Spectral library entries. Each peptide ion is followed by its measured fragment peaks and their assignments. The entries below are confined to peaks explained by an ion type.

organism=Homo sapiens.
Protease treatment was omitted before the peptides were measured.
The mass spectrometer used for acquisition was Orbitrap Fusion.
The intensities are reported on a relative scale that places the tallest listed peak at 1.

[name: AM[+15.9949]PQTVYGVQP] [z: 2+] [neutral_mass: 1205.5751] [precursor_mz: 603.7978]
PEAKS
• 101.071   0.10 "Imm-Q"
• 116.071   0.57 "y_1+"
• 136.076   0.17 "Imm-Y"
• 219.080   0.10 "b_2+"
• 226.119   0.47 "y_2-H2O+"
• 227.102   0.32 "y_2-NH3+"
• 244.129   0.15 "y_2+"
• 285.156   0.12 "int(GVQ)"
• 309.156   0.22 "int(PQT-H2O)"
• 327.167   0.15 "int(PQT)"
• 400.220   0.07 "y_4+"
• 426.235   0.06 "int(PQTV)"
• 448.219   0.15 "int(YGVQ)"
• 545.240   0.09 "b_5+"
• 563.284   0.29 "y_5+"
• 626.297   0.31 "b_6-H2O+"
• 644.310   0.39 "b_6+"
• 789.357   0.07 "b_7-H2O+"
• 807.373   0.32 "b_7+"
• 864.393   0.32 "b_8+"
• 873.443   0.12 "y_8-H2O+"
• 945.455   0.09 "b_9-H2O+"
• 963.462   0.89 "b_9+"
• 988.511   0.14 "y_9+"
• 1091.521   1.00 "b_10+"
Probability correct: 0.99

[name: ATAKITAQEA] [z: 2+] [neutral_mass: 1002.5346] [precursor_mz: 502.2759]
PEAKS
• 84.044   0.23 "Imm-E-H2O"
• 84.081   0.10 "Imm-K-NH3"
• 86.096   0.08 "Imm-L/I"
• 102.055   0.16 "Imm-E"
• 145.097   0.09 "a_2+"
• 155.082   0.06 "b_2-H2O+"
• 173.092   0.21 "b_2+"
• 200.139   0.11 "int(AK)"
• 201.087   0.37 "y_2-H2O+"
• 219.097   0.14 "y_2+"
• 226.118   0.06 "b_3-H2O+"
• 329.145   0.06 "y_3-H2O+"
• 347.156   0.06 "y_3+"
• 393.230   0.08 "b_8++"
• 448.744   0.08 "b_9-H2O++"
• 467.297   0.06 "b_5-H2O+"
• 485.309   0.16 "b_5+"
• 586.357   0.16 "b_6+"
• 639.383   0.08 "b_7-H2O+"
• 657.393   0.27 "b_7+"
• 742.408   0.06 "y_7-H2O+"
• 767.443   0.07 "b_8-H2O+"
• 785.450   0.69 "b_8+"
• 831.455   0.16 "y_8+"
• 914.493   0.85 "b_9+"
• 1003.541   1.00 "parent+"
Probability correct: 0.99

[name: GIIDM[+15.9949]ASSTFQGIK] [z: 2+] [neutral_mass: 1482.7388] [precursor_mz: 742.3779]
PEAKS
• 143.118   0.03 "a_2+"
• 147.113   0.01 "y_1+"
• 171.113   0.02 "b_2+"
• 317.218   0.02 "y_3+"
• 592.347   0.01 "y_5+"
• 617.298   0.01 "b_6+"
• 693.393   0.02 "y_6+"
• 780.427   0.03 "y_7+"
• 867.460   0.08 "y_8+"
• 938.497   0.08 "y_9+"
• 1021.536   0.01 "y_10-CH4SO+"
• 1085.529   0.03 "y_10+"
• 1136.558   0.03 "y_11-CH4SO+"
• 1200.559   0.08 "y_11+"
• 1313.643   0.02 "y_12+"
• 1337.641   0.03 "b_13+"
• 1483.750   1.00 "parent+"
Probability correct: 0.99

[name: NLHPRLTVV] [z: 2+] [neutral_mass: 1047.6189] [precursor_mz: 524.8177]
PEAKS
• 86.096   0.06 "Imm-L/I"
• 110.071   0.10 "Imm-H"
• 200.139   0.04 "a_2+"
• 347.183   0.02 "b_3-H2O+"
• 365.193   0.03 "b_3+"
• 684.441   0.26 "y_6+"
• 821.498   0.17 "y_7+"
• 832.481   0.02 "b_7+"
• 931.544   0.02 "b_8+"
• 1048.626   1.00 "parent+"
Probability correct: 0.99